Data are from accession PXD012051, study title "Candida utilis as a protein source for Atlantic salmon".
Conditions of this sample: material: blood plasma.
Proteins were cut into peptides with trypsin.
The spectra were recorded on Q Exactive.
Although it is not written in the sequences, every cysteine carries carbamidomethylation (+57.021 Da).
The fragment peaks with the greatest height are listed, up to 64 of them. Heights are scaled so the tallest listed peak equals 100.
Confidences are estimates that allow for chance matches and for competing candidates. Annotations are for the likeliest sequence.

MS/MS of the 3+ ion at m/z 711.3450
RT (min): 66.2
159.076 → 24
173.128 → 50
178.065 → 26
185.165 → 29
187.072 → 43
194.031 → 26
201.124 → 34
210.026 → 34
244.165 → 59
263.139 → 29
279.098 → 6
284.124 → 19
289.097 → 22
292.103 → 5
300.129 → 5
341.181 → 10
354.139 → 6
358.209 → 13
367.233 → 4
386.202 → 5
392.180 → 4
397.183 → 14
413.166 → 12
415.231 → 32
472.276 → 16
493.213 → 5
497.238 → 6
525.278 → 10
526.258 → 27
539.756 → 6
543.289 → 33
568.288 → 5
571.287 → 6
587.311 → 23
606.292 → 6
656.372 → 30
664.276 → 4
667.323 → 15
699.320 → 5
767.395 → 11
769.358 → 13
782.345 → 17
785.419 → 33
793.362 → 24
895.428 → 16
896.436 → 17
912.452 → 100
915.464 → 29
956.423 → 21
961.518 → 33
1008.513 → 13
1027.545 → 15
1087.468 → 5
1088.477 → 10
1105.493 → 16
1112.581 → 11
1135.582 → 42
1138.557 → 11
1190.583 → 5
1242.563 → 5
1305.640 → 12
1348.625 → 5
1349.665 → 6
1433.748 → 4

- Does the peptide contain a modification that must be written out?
  None to report.

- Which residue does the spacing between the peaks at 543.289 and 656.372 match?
  Gap of 113.083 observed, consistent with residue mass 113.084 for leucine or isoleucine (L/I).

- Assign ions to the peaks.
  159.076 [a2], 187.072 [b2], 244.165 [y2], 300.129 [int. QGN], 341.181 [y3-NH3], 354.139 [b4-H2O], 358.209 [y3], 386.202 [int. AAKD], 392.180 [int. DYI], 397.183 [int. QGNP], 415.231 [y4], 526.258 [y5-NH3], 543.289 [y5], 656.372 [y6], 785.419 [y7], 1027.545 [y9], 1088.477 [b11-NH3], 1105.493 [b11], 1305.640 [y11], 1433.748 [y12]

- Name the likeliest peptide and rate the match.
  GEGQGQAAKDYIEELQGNPK
Assignment confidence: 0.99

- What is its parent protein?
  Apolipoprotein A-II (apoa2, A0A1S3N7Q2), residues 63 to 82.

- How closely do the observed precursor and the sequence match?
  With a calculated m/z of 711.3467, the error comes to -2.3 ppm.